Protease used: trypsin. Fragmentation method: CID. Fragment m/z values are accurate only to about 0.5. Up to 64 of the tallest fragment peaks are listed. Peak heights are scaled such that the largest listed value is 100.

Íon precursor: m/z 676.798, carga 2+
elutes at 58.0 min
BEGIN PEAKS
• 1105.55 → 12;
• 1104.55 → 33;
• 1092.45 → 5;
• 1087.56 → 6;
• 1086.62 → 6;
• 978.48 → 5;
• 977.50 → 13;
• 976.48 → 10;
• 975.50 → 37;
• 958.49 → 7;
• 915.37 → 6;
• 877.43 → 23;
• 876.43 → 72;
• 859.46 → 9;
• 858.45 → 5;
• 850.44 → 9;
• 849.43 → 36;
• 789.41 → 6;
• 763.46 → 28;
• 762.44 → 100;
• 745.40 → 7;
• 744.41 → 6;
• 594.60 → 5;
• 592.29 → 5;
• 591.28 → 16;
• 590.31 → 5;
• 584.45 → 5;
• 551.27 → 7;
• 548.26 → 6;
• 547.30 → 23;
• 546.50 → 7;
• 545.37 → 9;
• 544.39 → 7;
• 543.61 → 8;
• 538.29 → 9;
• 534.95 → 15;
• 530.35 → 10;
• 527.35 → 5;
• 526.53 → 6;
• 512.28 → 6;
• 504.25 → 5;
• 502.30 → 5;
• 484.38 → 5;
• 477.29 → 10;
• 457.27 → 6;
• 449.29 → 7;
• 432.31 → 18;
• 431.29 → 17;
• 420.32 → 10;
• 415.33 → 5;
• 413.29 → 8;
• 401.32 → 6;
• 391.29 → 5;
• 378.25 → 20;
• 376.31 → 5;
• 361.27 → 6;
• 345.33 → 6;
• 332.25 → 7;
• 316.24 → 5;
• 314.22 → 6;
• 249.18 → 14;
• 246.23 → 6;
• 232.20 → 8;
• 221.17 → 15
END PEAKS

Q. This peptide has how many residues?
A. The peptide is 11 residues long.

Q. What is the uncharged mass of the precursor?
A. The expression (m/z − 1.00728) × 2 evaluates to 1351.581 Da.

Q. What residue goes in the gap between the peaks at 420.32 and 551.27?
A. A gap of 130.95 fits methionine (M), residue mass 131.04.

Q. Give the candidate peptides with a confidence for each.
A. IDM[Oxidation]QSPNMNMR
Assignment confidence: 90%

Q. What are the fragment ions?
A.
376.31	b3
420.32	y3
504.25	b4
551.27	y4
591.28	b5
592.29	b5 13C
744.41	y6-H2O
745.40	y6-NH3
762.44	y6
763.46	y6 13C
849.43	y7
850.44	y7 13C
915.37	b8-H2O
977.50	y8
978.48	y8 13C

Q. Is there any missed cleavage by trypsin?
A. It has none.